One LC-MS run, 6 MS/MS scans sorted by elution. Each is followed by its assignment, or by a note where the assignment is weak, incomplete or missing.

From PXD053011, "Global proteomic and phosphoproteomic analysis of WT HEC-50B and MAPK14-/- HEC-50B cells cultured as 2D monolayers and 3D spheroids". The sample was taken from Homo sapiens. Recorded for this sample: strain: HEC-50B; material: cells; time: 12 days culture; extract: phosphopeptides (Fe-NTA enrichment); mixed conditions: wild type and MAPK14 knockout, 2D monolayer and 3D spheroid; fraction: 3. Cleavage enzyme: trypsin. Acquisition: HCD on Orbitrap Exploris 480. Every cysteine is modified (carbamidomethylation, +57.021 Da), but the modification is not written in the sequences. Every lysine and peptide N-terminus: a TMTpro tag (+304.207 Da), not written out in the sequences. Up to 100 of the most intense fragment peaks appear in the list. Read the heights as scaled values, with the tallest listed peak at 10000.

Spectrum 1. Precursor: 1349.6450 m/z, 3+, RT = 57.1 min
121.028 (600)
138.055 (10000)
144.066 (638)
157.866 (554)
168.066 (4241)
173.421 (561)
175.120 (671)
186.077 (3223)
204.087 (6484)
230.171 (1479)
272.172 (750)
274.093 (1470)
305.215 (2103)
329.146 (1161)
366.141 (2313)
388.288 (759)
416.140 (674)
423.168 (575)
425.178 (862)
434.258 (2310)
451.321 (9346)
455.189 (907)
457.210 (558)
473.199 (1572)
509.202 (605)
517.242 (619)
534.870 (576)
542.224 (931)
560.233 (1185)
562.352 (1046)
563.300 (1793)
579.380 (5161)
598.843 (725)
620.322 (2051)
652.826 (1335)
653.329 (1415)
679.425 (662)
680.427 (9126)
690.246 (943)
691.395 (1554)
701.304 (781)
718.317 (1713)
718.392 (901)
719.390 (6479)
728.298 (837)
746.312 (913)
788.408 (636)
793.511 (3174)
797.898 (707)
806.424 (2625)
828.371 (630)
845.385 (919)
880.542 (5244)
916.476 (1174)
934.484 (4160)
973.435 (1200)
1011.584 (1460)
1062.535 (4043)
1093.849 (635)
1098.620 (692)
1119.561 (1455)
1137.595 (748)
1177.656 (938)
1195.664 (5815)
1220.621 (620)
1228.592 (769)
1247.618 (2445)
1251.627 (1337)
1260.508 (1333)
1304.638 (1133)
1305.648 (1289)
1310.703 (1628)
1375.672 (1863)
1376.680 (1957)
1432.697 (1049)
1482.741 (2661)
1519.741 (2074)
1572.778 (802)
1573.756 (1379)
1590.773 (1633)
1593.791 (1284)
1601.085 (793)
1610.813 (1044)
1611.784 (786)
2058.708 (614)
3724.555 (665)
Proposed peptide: EEGVSQQGQGAGSAPSGSGSSWVQ[Deamidated]GDDPSMSLTQK selected as M+1 (80%); EEGVSQQGQGAGSAPSGSGSSWVQGDDPSMSLTQK selected as M+2 (10%)
Taxon: Homo sapiens
Neutral mass: 4045.913 Da (M+1 peak)
Annotated peaks (best match): 451.321 y1, 579.380 y2, 680.427 y3, 793.511 y4, 880.542 y5, 1011.584 y6, 1098.620 y7, 1195.664 y8, 1310.703 y9, 1482.741 y11, 1611.784 y12, 1228.592 y21++, 434.258 b1, 563.300 b2, 620.322 b3, 719.390 b4, 806.424 b5, 934.484 b6, 1062.535 b7, 1119.561 b8, 1247.618 b9, 1304.638 b10, 1375.672 b11, 1432.697 b12, 1519.741 b13, 1590.773 b14, 562.352 y2-NH3, 1177.656 y8-H2O, 1593.791 y12-H2O, 788.408 b5-H2O, 916.476 b6-H2O, 1572.778 b14-H2O, 1573.756 b14-NH3, 691.395 a4, 329.146 int PSGS, 473.199 int PSGSGS, 305.215 whole tag, 1305.648 b10 M+1, 1376.680 b11 M+1

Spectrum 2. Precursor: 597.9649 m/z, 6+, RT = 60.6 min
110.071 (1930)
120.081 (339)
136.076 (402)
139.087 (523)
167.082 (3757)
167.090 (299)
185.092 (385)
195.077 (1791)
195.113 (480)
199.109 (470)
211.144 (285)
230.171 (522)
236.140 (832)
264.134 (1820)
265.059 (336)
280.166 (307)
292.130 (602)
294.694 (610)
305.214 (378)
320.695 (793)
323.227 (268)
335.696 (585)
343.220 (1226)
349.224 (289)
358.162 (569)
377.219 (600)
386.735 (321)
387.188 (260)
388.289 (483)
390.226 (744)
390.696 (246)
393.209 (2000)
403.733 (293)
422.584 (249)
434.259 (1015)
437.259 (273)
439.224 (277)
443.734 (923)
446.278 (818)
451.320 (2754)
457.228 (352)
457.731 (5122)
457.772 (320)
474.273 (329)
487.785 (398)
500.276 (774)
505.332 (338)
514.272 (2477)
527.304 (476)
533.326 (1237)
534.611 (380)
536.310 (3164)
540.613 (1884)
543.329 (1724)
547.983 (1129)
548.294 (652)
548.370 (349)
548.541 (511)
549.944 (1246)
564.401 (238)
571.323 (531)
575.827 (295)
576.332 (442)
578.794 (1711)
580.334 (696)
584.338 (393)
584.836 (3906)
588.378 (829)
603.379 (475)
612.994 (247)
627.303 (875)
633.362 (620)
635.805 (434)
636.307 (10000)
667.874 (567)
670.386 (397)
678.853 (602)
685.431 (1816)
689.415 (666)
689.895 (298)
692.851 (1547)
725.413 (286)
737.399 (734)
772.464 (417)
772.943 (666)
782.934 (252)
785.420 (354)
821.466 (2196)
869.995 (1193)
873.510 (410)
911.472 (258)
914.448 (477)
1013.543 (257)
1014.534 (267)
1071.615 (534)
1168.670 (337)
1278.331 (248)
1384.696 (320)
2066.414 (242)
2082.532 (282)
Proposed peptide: EVHDELEDLPS[Phospho]PPPPLS[Phospho]PPPTTSPHK selected as M+1 (99%)
Share of listed intensity explained: 68%
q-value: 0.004
Taxon: Homo sapiens
Neutral mass: 3581.746 Da (M+1 peak)
Annotated peaks: 451.320 y1, 588.378 y2, 294.694 y2++, 685.431 y3, 343.220 y3++, 772.464 y4, 386.735 y4++, 873.510 y5, 437.259 y5++, 487.785 y6++, 1071.615 y7, 536.310 y7++, 1168.670 y8, 584.836 y8++, 390.226 y8+++, 633.362 y9++, 548.294 y12+++, 612.994 y14+++, 434.259 b1, 533.326 b2, 670.386 b3, 335.696 b3++, 785.420 b4, 393.209 b4++, 914.448 b5, 457.731 b5++, 514.272 b6++, 578.794 b7++, 636.307 b8++, 1384.696 b9, 692.851 b9++, 527.304 y7-H2O++, 575.827 y8-H2O++, 667.874 y10-H3PO4++, 772.943 y12-H3PO4++, 821.466 y13-H3PO4++, 869.995 y14-H3PO4++, 627.303 b8-H2O++, 505.332 a2, 167.082 int SP-H2O, 185.092 int SP, 195.113 int PP, 199.109 int PT, 211.144 int LP, 265.059 int PS[Phospho], 358.162 int DEL, 387.188 int PTTS, 110.071 imm H, 305.214 whole tag, 576.332 y8-H2O++ M+1

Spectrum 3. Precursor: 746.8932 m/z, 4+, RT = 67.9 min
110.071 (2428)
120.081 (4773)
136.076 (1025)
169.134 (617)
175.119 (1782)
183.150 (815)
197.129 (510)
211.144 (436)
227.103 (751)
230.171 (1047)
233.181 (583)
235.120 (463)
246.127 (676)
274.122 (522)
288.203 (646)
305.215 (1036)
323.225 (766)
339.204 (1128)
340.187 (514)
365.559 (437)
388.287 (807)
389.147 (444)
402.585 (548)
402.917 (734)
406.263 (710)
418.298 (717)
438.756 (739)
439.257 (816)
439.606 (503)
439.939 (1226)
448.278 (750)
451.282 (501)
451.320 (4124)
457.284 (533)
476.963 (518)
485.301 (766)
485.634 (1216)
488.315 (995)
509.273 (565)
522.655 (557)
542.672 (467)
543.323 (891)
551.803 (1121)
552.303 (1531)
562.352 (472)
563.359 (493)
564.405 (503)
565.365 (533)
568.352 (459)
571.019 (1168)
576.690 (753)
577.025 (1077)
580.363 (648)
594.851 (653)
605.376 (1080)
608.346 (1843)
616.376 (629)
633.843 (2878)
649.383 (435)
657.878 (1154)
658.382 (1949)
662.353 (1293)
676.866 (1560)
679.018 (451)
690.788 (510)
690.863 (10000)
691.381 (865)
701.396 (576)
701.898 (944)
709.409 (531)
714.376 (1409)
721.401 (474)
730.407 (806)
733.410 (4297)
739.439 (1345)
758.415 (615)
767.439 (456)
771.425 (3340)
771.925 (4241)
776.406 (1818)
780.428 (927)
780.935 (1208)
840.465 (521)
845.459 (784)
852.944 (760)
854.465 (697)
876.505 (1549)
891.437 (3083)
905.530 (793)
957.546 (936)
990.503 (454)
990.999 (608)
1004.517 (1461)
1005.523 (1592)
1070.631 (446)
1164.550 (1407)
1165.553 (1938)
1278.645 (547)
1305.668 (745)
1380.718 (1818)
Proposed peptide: THPVHPELVSGTFLCLDCQTVIR selected as M+1 (99%)
Share of listed intensity explained: 42%
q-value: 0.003
Taxon: Homo sapiens
Neutral mass: 2983.544 Da (M+1 peak)
Annotated peaks: 175.119 y1, 288.203 y2, 488.315 y4, 616.376 y5, 776.406 y6, 891.437 y7, 1004.517 y8, 1164.550 y9, 406.263 b1, 543.323 b2, 739.439 b4, 876.505 b5, 438.756 b5++, 551.803 b7++, 608.346 b8++, 657.878 b9++, 701.396 b10++, 780.428 b12++, 771.425 b12-H2O++, 340.187 int PEL, 389.147 int CLD, 439.257 int PELV, 110.071 imm H, 120.081 imm F, 305.215 whole tag, 552.303 b7++ M+1, 658.382 b9++ M+1, 701.898 b10++ M+1, 771.925 b12-H2O++ M+1, 780.935 b12++ M+1, 1005.523 y8 M+1, 1165.553 y9 M+1

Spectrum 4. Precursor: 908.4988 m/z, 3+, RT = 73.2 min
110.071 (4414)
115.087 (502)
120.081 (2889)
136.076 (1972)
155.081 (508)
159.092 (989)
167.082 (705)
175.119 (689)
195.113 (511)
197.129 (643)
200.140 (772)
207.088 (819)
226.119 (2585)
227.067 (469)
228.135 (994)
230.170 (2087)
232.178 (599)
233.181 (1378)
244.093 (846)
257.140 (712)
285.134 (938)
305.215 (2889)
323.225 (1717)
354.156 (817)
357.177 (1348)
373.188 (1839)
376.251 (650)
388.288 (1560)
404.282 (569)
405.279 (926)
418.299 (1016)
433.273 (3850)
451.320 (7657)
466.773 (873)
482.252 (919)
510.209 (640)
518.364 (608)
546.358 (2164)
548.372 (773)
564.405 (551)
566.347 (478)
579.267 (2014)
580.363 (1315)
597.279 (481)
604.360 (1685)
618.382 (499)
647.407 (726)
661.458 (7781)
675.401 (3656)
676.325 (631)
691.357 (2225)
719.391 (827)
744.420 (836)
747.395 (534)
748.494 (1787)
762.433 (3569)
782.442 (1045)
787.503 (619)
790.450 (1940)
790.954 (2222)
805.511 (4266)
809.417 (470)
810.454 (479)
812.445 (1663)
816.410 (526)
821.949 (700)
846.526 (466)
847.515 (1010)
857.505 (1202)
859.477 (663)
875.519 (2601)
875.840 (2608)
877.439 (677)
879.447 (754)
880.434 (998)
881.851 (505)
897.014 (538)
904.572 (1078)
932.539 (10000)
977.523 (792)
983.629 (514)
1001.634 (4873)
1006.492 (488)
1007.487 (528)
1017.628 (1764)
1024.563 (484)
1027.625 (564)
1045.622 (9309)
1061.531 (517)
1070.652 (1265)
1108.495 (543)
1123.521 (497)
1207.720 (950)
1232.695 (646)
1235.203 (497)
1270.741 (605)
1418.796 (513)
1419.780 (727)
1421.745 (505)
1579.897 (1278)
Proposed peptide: QLESIGIPQFHS[Phospho]PVGSPLK selected as M+1 (99%)
Share of listed intensity explained: 65%
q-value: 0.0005
Taxon: Homo sapiens
Neutral mass: 2722.475 Da (M+1 peak)
Annotated peaks: 451.320 y1, 564.405 y2, 661.458 y3, 748.494 y4, 805.511 y5, 904.572 y6, 1001.634 y7, 433.273 b1, 546.358 b2, 675.401 b3, 762.433 b4, 875.519 b5, 932.539 b6, 1045.622 b7, 1270.741 b9, 787.503 y5-H2O, 983.629 y7-H2O, 1070.652 y8-H3PO4, 1207.720 y9-H3PO4, 604.360 y9-H3PO4++, 1579.897 y12-H3PO4, 790.450 y12-H3PO4++, 744.420 b4-H2O, 857.505 b5-H2O, 812.445 b12-H3PO4++, 405.279 a1, 518.364 a2, 647.407 a3, 1017.628 a7, 197.129 int PV, 226.119 int PQ, 257.140 int FH-CO, 285.134 int FH, 373.188 int PQF, 110.071 imm H, 120.081 imm F, 305.215 whole tag, 790.954 y12-H3PO4++ M+1

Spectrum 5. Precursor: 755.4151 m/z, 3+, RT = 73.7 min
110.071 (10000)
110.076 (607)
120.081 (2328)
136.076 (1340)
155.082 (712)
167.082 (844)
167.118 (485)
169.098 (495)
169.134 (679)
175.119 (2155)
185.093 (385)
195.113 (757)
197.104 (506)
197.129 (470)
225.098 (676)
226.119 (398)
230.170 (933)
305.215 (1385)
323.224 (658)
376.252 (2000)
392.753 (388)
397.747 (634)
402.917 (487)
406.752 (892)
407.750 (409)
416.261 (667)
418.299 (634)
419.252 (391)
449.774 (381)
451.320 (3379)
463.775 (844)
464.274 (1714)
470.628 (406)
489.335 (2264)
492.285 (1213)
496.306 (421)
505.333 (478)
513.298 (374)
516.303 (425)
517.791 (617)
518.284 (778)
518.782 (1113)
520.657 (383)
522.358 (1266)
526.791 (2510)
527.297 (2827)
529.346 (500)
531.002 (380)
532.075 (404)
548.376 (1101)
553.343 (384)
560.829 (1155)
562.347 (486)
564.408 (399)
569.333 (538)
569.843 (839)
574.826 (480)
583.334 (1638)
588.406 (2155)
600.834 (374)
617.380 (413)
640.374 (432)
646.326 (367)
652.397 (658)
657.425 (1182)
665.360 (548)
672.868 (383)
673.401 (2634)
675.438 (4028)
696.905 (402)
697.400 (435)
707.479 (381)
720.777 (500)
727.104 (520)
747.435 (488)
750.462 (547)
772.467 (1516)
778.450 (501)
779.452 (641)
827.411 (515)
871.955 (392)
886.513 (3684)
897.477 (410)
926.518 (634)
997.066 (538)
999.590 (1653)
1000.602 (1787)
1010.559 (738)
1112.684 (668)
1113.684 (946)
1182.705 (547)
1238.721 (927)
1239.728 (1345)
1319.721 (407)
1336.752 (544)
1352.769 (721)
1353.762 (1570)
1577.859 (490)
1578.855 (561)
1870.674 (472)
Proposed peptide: ALVSHNGS[Phospho]LINVGSLLQR selected as M+2 (99%)
Share of listed intensity explained: 56%
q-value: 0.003
Taxon: Homo sapiens
Neutral mass: 2263.223 Da (M+2 peak)
Annotated peaks: 175.119 y1, 416.261 y3, 529.346 y4, 673.401 y6, 772.467 y7, 886.513 y8, 999.590 y9, 1112.684 y10, 376.252 b1, 489.335 b2, 588.406 b3, 675.438 b4, 406.752 b5++, 463.775 b6++, 492.285 b7++, 1238.721 y12-H3PO4, 1352.769 y13-H3PO4, 657.425 b4-H2O, 397.747 b5-H2O++, 526.791 b8-H3PO4++, 583.334 b9-H3PO4++, 696.905 b11-H3PO4++, 197.104 int SH-CO, 225.098 int SH, 110.071 imm H, 305.215 whole tag, 464.274 b6++ M+1, 527.297 b8-H3PO4++ M+1, 697.400 b11-H3PO4++ M+1, 1113.684 y10 M+1, 1239.728 y12-H3PO4 M+1, 1353.762 y13-H3PO4 M+1

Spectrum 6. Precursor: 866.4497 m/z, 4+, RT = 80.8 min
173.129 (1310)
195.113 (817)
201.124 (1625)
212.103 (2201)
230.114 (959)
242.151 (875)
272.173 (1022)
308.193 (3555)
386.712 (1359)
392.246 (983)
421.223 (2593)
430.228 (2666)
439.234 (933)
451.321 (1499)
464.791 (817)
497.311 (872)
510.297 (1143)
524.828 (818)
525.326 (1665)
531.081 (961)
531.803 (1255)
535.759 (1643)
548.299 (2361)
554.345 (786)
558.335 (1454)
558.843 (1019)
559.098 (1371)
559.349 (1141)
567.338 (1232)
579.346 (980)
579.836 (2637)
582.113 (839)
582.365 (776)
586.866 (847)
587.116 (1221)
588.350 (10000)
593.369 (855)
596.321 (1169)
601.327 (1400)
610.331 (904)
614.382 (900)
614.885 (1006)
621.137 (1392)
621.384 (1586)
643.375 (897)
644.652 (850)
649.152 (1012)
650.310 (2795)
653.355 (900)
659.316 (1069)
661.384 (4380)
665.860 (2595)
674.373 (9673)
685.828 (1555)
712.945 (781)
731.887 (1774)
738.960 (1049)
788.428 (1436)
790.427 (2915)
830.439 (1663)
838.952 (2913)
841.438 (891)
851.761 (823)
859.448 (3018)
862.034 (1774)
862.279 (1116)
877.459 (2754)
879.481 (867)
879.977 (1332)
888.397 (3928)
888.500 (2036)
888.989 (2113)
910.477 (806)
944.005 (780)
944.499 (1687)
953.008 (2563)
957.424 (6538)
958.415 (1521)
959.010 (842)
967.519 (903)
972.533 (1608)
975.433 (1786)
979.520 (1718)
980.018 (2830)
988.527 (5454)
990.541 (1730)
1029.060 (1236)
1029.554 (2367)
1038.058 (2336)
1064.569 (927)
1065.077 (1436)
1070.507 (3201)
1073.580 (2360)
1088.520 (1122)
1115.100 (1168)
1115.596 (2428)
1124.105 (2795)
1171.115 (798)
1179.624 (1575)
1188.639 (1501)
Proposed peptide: SS[Phospho]SLESLQTAVAEVTLN[Deamidated]GDIPFHRPRPR (90%)
Share of listed intensity explained: 62%
Taxon: Homo sapiens
Neutral mass: 3461.770 Da
Annotated peaks: 272.173 y2, 525.326 y4, 531.803 y8++, 588.350 y9++, 674.373 y11++, 731.887 y12++, 788.428 y13++, 838.952 y14++, 953.008 y16++, 988.527 y17++, 1038.058 y18++, 1073.580 y19++, 1124.105 y20++, 392.246 b1, 888.397 b5, 975.433 b6, 1088.520 b7, 579.836 y9-NH3++, 665.860 y11-NH3++, 830.439 y14-NH3++, 879.481 y15-H2O++, 879.977 y15-NH3++, 944.005 y16-H2O++, 944.499 y16-NH3++, 979.520 y17-H2O++, 980.018 y17-NH3++, 1029.060 y18-H2O++, 1029.554 y18-NH3++, 1064.569 y19-H2O++, 1115.100 y20-H2O++, 1115.596 y20-NH3++, 1179.624 y21-NH3++, 548.299 b3-H3PO4, 661.384 b4-H3PO4, 790.427 b5-H3PO4, 877.459 b6-H3PO4, 957.424 b6-H2O, 990.541 b7-H3PO4, 1070.507 b7-H2O, 173.129 int SL-CO, 201.124 int SL, 212.103 int QT-H2O, 230.114 int QT, 242.151 int LQ, 430.228 int SLQT, 1065.077 y19-H2O++ M+1